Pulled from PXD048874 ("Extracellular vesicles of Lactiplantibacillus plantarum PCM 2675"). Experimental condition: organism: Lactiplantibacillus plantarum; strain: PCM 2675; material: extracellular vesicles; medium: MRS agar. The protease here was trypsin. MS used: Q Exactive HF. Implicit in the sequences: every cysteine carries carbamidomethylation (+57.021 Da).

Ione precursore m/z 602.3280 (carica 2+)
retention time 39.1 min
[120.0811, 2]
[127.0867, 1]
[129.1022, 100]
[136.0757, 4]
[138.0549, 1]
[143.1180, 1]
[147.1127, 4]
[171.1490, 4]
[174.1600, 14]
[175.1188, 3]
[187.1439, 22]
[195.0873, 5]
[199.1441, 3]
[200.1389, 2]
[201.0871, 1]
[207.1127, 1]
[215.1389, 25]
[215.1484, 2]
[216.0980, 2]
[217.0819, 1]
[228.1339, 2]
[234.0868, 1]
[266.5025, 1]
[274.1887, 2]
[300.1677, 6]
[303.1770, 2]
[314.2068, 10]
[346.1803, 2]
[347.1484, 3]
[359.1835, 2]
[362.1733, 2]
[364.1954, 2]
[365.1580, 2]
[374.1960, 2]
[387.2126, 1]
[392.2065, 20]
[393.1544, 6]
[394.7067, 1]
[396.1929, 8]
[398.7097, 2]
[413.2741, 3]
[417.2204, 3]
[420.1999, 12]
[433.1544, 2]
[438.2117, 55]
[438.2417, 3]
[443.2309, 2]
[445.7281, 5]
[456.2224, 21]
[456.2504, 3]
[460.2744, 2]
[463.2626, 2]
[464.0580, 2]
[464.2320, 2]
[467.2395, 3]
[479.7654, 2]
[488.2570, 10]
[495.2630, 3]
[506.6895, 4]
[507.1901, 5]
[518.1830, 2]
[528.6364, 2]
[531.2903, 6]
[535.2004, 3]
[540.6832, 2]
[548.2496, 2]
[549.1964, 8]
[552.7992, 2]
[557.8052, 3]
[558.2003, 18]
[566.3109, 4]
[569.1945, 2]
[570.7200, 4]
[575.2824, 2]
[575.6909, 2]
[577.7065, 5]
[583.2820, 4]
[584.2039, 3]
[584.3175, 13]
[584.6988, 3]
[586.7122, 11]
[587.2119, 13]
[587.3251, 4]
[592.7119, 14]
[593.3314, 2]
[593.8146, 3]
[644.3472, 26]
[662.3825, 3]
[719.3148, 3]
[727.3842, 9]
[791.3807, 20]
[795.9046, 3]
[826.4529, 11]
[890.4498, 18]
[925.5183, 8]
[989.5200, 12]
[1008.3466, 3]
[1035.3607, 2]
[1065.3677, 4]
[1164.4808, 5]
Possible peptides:
* TIVVM[Oxidation]GVANQR - high, 99%
Elemental formula: C50H90N16O16S | Mass error: -2.2 ppm | Matched intensity: 31% | Order not fixed by the main ion series: T1-I2
Annotation: 175.1188 y(1) +R | 303.1770 y(2) +Q | 417.2204 y(3) +N | 488.2570 y(4) +A | 587.3251 y(5) +V | 644.3472 y(6) +G | 791.3807 y(7) +M[Oxidation] | 396.1929 y(7)²⁺ | 890.4498 y(8) +V | 445.7281 y(8)²⁺ | 989.5200 y(9) +V | 495.2630 y(9)²⁺ | 215.1389 b(2) +TI | 314.2068 b(3) +V | 413.2741 b(4) +V | 727.3842 y(7)-CH4SO | 364.1954 y(7)-CH4SO²⁺ | 826.4529 y(8)-CH4SO | 925.5183 y(9)-CH4SO | 463.2626 y(9)-CH4SO²⁺ | 187.1439 a(2) | 593.8146 parent-NH3²⁺ | 228.1339 int GVA | 346.1803 int VVM[Oxidation]